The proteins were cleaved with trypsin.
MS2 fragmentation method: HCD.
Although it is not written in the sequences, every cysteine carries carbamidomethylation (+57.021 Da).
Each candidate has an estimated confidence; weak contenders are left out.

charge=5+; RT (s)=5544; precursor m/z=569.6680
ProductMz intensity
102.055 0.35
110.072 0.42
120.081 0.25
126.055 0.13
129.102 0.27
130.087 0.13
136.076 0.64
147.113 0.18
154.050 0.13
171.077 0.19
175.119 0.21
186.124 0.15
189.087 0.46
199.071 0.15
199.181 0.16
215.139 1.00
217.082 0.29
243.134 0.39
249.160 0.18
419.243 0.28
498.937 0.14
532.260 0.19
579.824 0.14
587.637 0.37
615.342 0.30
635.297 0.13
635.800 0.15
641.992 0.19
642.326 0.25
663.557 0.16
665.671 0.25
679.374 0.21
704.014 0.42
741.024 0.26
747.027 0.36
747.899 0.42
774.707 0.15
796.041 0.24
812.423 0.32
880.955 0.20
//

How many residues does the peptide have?
23 residues long.

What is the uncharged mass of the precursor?
2843.304 Da [(m/z − 1.00728) × 5].

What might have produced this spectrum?
LESEM[+15.9949]EDAYHEHQANLLRQDLMR, almost certain

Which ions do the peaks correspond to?
102.06 is imm E, 110.07 is imm H, 136.08 is imm Y, 175.12 is y1, 189.09 is ES-CO internal, 199.07 is ES-H2O internal, 215.14 is a2, 217.08 is ES internal, 243.13 is b2, 419.24 is y3, 498.94 is y12³⁺, 579.82 is y9²⁺, 587.64 is y14³⁺, 615.34 is y10²⁺, 641.99 is y15³⁺, 642.33 is y15³⁺ M+1, 665.67 is y16³⁺, 679.37 is y11²⁺, 704.01 is y17³⁺, 747.03 is y18³⁺, 747.90 is y12²⁺, 796.04 is y19³⁺, 812.42 is y13²⁺, 880.96 is y14²⁺

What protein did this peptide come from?
Splicing factor, proline- and glutamine-rich (SFPQ, P23246), residues 519 to 541.

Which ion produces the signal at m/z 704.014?
Identity of m/z 704.014: y17³⁺ - the last 17 residues (DAYHEHQANLLRQDLMR), charge 3+.